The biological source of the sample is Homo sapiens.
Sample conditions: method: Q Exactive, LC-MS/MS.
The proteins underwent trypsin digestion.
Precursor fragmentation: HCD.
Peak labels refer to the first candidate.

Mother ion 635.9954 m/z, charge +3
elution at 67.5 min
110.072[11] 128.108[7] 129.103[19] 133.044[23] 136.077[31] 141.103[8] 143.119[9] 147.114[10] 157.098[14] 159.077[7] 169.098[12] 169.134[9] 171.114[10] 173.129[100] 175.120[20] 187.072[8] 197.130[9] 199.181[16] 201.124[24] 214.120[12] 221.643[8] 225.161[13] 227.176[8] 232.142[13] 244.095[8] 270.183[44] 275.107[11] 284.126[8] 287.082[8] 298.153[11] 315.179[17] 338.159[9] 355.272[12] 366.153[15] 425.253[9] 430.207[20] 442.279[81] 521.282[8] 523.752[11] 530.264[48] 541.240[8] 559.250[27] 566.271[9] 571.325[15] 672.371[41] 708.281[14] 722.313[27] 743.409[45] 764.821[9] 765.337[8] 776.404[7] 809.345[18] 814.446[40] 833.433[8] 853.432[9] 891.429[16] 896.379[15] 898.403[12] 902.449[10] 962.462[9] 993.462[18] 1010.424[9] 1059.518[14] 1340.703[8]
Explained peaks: {"175.120": "y_1", "442.279": "y_4", "221.643": "y_4++", "571.325": "y_5", "672.371": "y_6", "743.409": "y_7", "814.446": "y_8", "1340.703": "y_13", "853.432": "y_17++", "201.124": "b_2", "566.271": "b_6", "833.433": "b_9", "993.462": "b_10", "425.253": "y_4-NH3", "173.129": "a_2", "143.119": "int. IG-CO", "169.134": "int. PV-CO", "171.114": "int. IG", "197.130": "int. PV", "366.153": "int. GNGH", "110.072": "immonium H", "133.044": "immonium C(cam)"}
Top candidate: SIGNGHPVAC(+57.02)VAATQ(+0.98)PVAR
Confidence: near certain, 99%
Mods: carbamidomethylation on C10 and deamidation on Q15; Chemical formula: C80H132N26O26S; Calculated mass: 1904.9527 Da; Error: +6.1 ppm; Share of listed intensity explained: 47%; Bonds covered: 10 of 18; Protein match: 5-phosphohydroxy-L-lysine phospho-lyase (PHYKPL, Q8IUZ5); Position in protein: 279-297; Taxon: Homo sapiens